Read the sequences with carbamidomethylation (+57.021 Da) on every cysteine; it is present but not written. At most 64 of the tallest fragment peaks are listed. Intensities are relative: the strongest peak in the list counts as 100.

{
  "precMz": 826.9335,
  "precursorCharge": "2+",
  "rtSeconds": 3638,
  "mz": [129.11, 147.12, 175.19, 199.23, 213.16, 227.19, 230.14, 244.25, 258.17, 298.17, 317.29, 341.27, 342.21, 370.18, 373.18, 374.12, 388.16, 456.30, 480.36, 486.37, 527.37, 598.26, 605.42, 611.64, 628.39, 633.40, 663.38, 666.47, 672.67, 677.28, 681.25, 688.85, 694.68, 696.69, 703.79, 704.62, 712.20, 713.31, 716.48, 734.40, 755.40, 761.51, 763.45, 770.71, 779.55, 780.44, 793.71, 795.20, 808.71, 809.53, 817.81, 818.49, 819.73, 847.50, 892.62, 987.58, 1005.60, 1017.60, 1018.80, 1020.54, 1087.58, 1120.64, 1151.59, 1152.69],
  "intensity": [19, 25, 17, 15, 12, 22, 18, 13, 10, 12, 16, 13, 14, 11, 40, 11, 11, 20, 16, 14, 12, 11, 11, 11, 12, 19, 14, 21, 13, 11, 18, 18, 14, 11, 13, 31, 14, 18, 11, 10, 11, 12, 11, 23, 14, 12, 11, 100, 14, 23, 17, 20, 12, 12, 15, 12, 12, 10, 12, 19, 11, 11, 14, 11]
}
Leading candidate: LDQEM(ox)KLLGEYGLK
Certainty: confident, 99%
PTMs: oxidation on M5
Elemental formula: C73H121N17O24S
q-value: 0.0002
Organism: Toxoplasma gondii
Observed mass: 1651.852 Da
Order taken from the database: D2-E4, G9-E10, G12-L13
Peak identities: y1-H2O 129.11, y1 147.12, y3 317.29, y4 480.36, b4 486.37, a5 605.42, b5 633.40, y6 666.47, b6 761.51, y13++ 770.71, y7 779.55, y8 892.62, b8 987.58, y9 1020.54

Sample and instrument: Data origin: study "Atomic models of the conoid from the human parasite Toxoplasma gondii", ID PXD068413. The material is from Toxoplasma gondii. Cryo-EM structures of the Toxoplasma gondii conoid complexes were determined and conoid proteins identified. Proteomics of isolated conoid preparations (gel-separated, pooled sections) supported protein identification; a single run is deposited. Digestion enzyme: trypsin. Data were collected on Orbitrap Eclipse. The fragment scans are low resolution (about ±0.5 m/z).